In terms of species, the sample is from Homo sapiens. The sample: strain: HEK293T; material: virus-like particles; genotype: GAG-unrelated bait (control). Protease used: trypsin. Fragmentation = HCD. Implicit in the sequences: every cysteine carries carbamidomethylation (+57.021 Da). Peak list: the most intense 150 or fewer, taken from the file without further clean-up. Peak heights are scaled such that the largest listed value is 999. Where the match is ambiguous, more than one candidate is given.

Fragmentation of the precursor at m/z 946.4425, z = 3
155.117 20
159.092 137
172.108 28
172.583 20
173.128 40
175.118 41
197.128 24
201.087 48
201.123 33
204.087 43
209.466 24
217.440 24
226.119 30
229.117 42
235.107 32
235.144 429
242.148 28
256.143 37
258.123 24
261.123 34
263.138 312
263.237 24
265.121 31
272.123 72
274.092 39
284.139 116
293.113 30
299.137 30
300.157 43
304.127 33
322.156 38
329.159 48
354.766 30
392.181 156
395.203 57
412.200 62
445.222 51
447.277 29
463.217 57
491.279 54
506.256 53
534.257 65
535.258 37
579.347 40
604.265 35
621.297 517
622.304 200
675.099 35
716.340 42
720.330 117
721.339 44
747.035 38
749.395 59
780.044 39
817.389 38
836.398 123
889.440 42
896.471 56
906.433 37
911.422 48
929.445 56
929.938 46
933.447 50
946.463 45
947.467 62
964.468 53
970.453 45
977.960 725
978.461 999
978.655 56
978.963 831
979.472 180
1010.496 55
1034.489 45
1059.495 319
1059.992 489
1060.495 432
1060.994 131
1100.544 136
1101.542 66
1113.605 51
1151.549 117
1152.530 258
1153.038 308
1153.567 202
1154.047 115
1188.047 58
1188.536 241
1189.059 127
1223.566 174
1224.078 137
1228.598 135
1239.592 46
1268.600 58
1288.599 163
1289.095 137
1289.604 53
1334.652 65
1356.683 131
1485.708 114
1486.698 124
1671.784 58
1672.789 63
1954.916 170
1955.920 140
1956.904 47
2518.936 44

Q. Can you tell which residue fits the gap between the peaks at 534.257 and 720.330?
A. With a residue mass of 186.079, tryptophan (W) matches the gap of 186.073.

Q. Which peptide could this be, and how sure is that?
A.
1. YVEAAWYPWWEQQGFFKPEYGR [99%]

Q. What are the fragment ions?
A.
159.09 Imm-W
175.12 y(1)+
201.09 int EA
201.12 int VE-CO
229.12 int VE
235.14 a(2)+
256.14 int PW-CO
258.12 int AW
261.12 int YP
263.14 b(2)+
272.12 int EAA
284.14 int PW
293.11 int EY
300.16 int VEA
329.16 int AAW
392.18 b(3)+
395.20 y(3)+
463.22 b(4)+
506.26 a(5)+
534.26 b(5)+
535.26 b(5)+ isotope
604.27 y(5)-NH3+
621.30 y(5)+
622.30 y(5)+ isotope
720.33 b(6)+
721.34 b(6)+ isotope
749.40 y(6)+
836.40 y(13)++
896.47 y(7)+
929.45 y(14)++
977.96 y(15)++
978.46 y(15)++ isotope
978.96 y(15)++ 2nd isotope
979.47 y(15)++ 3rd isotope
1059.50 y(16)++
1059.99 y(16)++ isotope
1060.50 y(16)++ 2nd isotope
1060.99 y(16)++ 3rd isotope
1100.54 y(9)+
1101.54 y(9)+ isotope
1152.53 y(17)++
1153.04 y(17)++ isotope
1188.05 y(18)++
1223.57 y(19)++
1224.08 y(19)++ isotope
1228.60 y(10)+
1356.68 y(11)+
1485.71 y(12)+
1671.78 y(13)+
1672.79 y(13)+ isotope
1954.92 y(15)+
1955.92 y(15)+ isotope

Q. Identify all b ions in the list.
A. b2, b3, b4, b5 and b6.

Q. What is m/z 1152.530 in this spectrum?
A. m/z: 1152.530 | Ion: y(17)++ | Description: the last 17 residues (WYPWWEQQGFFKPEYGR), charge 2+

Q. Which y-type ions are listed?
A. y1, y3, y5, y6, y7, y9, y10, y11, y12, y13, y14, y15, y16, y17, y18 and y19.